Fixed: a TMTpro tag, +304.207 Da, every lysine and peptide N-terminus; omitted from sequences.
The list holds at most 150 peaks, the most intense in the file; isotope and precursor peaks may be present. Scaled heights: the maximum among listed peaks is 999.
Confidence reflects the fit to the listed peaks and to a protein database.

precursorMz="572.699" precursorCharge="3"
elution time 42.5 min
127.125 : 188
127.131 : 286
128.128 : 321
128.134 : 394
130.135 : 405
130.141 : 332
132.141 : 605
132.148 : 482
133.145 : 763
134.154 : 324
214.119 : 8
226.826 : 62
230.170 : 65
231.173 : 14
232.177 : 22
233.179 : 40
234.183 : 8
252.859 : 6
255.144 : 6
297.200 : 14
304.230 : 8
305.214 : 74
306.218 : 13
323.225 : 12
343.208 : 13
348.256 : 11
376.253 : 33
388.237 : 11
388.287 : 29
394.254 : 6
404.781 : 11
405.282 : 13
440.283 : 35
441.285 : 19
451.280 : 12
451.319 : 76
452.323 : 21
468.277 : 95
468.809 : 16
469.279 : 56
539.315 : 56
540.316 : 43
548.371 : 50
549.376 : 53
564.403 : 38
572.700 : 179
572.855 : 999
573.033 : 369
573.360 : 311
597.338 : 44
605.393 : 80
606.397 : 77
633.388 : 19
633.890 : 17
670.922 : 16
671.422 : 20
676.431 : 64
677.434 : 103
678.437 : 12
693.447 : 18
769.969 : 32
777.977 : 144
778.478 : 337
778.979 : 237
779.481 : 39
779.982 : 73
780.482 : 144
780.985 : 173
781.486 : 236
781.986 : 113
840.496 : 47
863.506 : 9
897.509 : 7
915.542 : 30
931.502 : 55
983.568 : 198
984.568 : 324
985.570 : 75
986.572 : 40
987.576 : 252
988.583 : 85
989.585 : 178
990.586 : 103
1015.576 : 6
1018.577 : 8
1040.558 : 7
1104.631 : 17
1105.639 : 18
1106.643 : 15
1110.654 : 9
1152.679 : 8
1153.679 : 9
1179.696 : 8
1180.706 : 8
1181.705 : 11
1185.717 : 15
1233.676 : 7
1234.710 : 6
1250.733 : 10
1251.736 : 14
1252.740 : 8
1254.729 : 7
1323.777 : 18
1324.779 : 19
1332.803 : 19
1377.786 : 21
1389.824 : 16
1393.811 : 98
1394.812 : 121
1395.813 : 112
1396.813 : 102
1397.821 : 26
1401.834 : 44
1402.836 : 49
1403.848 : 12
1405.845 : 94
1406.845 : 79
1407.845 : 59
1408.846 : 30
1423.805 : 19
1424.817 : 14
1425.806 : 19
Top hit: AKQSELK (90%)
Modifications: only the fixed ones | Bonds covered: 6 of 6 | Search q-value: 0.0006 | From protein: Uncharacterized protein (Bd3304, Q6MI66) | Location: 70-76 | Order taken from the database: none
Annotation: 127.13 (reporter ion), 127.13 (reporter ion), 128.13 (reporter ion), 128.13 (reporter ion), 130.14 (reporter ion), 130.14 (reporter ion), 132.14 (reporter ion), 132.15 (reporter ion), 133.15 (reporter ion), 134.15 (reporter ion), 305.21 (cleaved tag), 306.22 (cleaved tag isotope), 348.26 (a1), 376.25 (b1), 404.78 (b2^2+), 451.32 (y1), 452.32 (y1 isotope), 468.81 (b3^2+), 564.40 (y2), 572.70 (parent^3+), 573.03 (parent^3+ isotope), 633.39 (b6^2+), 633.89 (b6^2+ isotope), 670.92 (y6^2+), 671.42 (y6^2+ isotope), 693.45 (y3), 780.48 (y4), 1152.68 (b5), 1153.68 (b5 isotope)

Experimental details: Sample source (organism): Bdellovibrio bacteriovorus HD100. Experimental condition: strain: HD100 and K-12 MG1655; material: cell pellet; genotype: wild type; medium: Ca/HEPES buffer. The digesting enzyme was trypsin. MS/MS acquired on Orbitrap Fusion Lumos.